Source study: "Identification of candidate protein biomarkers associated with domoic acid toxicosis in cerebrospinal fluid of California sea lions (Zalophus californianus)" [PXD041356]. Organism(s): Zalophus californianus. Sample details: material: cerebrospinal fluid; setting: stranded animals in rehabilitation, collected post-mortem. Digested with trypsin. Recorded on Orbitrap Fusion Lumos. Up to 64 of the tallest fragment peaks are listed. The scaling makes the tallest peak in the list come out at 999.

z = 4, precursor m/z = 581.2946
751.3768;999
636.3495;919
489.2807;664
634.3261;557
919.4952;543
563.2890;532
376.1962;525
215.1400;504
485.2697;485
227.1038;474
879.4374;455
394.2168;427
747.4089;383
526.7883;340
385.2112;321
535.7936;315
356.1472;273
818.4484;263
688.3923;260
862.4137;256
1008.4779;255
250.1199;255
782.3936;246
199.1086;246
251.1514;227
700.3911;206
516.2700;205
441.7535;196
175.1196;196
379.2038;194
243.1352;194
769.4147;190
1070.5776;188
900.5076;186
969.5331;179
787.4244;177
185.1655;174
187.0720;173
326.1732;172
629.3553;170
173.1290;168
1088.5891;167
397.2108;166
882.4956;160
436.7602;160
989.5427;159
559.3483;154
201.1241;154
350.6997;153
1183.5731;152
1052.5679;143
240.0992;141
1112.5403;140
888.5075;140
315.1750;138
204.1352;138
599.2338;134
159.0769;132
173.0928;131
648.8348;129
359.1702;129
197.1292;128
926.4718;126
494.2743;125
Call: IHGAHLASISTPEEQDFINSR
Posterior probability: 99%
Lower-ranked matches: n/a
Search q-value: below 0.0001; Order not fixed by the main ion series: I1-H2, G3-H5, P12-E13, N19-S20
Explained peaks: internal AS (159.0769); internal SI-CO (173.1290); y1+ (175.1196); internal TP (199.1086); internal SI (201.1241); internal PE (227.1038); b2+ (251.1514); b7++ (350.6997); internal PEE (356.1472); y3-NH3+ (359.1702); y3+ (376.1962); b8-H2O++ (385.2112); b8++ (394.2168); b9-H2O++ (441.7535); b10-H2O++ (485.2697); y4+ (489.2807); b10++ (494.2743); b5+ (516.2700); b11-H2O++ (535.7936); internal PEEQD (599.2338); b6+ (629.3553); y5+ (636.3495); b13-H2O++ (648.8348); b7+ (700.3911); y6+ (751.3768); b8-H2O+ (769.4147); b8+ (787.4244); y7-NH3+ (862.4137); y7+ (879.4374); b9-H2O+ (882.4956); b9+ (900.5076); b10-H2O+ (969.5331); y8+ (1008.4779); b11-H2O+ (1070.5776); b11+ (1088.5891)
Likely interfering peptide: EITALAPSTMK (2+, m/z 581.31): b2+ (243.1352); y3+ (379.2038); y5+ (563.2890); y6+ (634.3261); y7+ (747.4089); y8+ (818.4484); y9+ (919.4952)